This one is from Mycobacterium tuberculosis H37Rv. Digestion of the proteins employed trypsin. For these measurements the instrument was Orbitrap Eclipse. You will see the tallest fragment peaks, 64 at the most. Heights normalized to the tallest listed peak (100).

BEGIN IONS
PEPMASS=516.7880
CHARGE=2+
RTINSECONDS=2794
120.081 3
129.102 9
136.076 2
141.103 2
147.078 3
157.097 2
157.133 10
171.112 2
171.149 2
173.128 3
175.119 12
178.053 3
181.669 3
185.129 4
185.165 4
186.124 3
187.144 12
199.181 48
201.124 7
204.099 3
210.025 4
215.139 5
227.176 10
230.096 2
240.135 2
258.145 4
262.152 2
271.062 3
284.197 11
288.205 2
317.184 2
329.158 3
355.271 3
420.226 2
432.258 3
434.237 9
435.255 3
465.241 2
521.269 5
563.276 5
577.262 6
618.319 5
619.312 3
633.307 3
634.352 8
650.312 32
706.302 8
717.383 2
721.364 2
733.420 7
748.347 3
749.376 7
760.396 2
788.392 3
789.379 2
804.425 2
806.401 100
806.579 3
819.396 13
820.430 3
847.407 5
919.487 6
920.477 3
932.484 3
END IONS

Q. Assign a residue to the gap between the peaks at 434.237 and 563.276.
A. The gap comes to 129.039. The residue that fits is glutamate (E), residue mass 129.043.

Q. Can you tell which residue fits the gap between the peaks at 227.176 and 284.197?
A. Difference 57.021, in line with glycine (G) (residue mass 57.021).

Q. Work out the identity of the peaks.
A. [(175.119, "y1 +R"), (434.237, "y4 +STA"), (563.276, "y5 +E"), (650.312, "y6 +S"), (749.376, "y7 +V"), (806.401, "y8 +G"), (919.487, "y9 +I"), (227.176, "b2 +LI"), (284.197, "b3 +G"), (788.392, "y8-H2O"), (789.379, "y8-NH3"), (199.181, "a2"), (171.112, "int(IG)")]

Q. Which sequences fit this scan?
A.
- LIGVSESTAR (99%)
Probable second peptide in the scan: VGASVADGLSR, 2+, precursor 516.28. Ions: b2 157.097, y2 262.152, y4 432.258, y6 618.319, y8 804.425, y10 932.484